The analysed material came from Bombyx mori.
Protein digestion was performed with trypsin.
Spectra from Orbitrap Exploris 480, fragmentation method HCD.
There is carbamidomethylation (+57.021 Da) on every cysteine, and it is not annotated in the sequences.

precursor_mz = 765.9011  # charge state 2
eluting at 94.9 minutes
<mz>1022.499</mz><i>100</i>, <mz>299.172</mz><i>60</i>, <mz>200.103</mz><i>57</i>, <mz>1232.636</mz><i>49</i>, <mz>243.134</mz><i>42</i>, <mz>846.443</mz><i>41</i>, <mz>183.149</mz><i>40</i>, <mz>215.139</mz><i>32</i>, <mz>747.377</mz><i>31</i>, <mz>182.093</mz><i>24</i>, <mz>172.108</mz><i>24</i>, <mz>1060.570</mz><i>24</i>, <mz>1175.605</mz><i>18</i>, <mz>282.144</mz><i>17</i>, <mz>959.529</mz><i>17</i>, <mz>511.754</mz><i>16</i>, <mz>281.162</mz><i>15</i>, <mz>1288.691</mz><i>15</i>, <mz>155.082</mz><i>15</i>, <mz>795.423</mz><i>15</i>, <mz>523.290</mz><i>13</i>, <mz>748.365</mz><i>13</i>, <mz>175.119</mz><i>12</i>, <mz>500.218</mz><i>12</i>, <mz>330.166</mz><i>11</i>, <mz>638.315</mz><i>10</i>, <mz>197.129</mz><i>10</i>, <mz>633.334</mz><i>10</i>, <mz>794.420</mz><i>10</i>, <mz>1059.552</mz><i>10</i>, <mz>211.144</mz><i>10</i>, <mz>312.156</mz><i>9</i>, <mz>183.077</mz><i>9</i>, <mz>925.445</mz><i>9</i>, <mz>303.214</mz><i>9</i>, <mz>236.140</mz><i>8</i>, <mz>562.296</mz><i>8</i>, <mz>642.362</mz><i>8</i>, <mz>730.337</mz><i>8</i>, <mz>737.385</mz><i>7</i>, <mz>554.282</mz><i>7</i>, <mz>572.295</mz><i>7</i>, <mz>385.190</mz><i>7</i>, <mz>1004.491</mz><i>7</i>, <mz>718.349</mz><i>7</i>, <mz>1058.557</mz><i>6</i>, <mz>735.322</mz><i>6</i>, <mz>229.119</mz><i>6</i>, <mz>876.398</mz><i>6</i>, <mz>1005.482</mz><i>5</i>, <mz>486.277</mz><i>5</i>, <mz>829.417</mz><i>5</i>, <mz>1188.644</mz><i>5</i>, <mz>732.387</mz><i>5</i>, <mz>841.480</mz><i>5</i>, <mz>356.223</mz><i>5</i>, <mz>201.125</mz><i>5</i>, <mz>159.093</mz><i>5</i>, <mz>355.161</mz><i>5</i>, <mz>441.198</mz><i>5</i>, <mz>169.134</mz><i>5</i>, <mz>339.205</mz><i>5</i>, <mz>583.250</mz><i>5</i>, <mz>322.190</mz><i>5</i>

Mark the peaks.
523.290 is y4; 638.315 is y5; 737.385 is y6; 925.445 is y8; 1022.499 is y9; 511.754 is y9 2+; 1232.636 is y11; 200.103 is b2; 299.172 is b3; 794.420 is b8; 1004.491 is y9-H2O; 1005.482 is y9-NH3; 182.093 is b2-H2O; 183.077 is b2-NH3; 281.162 is b3-H2O; 282.144 is b3-NH3; 172.108 is a2; 155.082 is int(PG); 169.134 is int(VP-CO); 183.149 is int(PI-CO); 197.129 is int(VP); 211.144 is int(PI); 385.190 is int(PGMV); 500.218 is int(PGMVD)

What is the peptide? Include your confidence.
QAVPIPGMVDTFQK (confidence 0.99)

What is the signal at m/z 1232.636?
Identity of m/z 1232.636: y11 - the last 11 residues (PIPGMVDTFQK), charge 1+.

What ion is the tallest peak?
m/z 1022.499, ion y9, the last 9 residues (PGMVDTFQK), charge 1+.